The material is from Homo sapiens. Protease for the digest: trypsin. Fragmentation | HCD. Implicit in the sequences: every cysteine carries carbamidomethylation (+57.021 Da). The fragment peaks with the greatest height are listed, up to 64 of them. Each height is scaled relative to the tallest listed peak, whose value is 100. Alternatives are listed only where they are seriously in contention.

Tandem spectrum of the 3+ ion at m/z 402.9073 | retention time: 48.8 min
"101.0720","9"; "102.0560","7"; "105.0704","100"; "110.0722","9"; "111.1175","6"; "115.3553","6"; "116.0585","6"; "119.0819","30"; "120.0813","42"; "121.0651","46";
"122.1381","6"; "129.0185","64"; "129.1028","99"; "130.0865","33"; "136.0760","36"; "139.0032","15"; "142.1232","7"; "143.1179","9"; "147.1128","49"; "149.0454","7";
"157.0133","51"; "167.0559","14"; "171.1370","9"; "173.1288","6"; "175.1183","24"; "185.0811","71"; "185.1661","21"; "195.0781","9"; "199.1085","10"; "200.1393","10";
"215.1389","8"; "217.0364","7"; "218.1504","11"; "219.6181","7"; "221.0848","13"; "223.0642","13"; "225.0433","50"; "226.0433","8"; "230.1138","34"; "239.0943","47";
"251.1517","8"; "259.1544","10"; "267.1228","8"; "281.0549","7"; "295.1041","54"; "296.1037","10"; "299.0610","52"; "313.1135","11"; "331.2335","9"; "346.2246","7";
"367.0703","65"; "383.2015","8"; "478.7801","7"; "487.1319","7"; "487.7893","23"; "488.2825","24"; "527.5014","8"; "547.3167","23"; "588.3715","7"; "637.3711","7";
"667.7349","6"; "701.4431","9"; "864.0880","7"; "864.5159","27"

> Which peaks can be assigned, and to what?
- y1 +K, 147.1128
- y2 +A, 218.1504
- y3 +I, 331.2335
- y5 +KE, 588.3715
- y7 +YL, 864.5159
- y9 2+ +TQ, 547.3167
- b2 +LT, 215.1389
- y1-H2O, 129.1028
- y1-NH3, 130.0865
- y2-H2O, 200.1393
- y8-H2O 2+, 487.7893
- y8-NH3 2+, 488.2825
- imm Q, 101.0720
- imm E, 102.0560
- imm Y, 136.0760

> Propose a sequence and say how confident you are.
LTQYLKEIAK
Match confidence: confident

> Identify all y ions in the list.
y1, y2, y3, y5, y7 and y9.

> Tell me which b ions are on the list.
b2.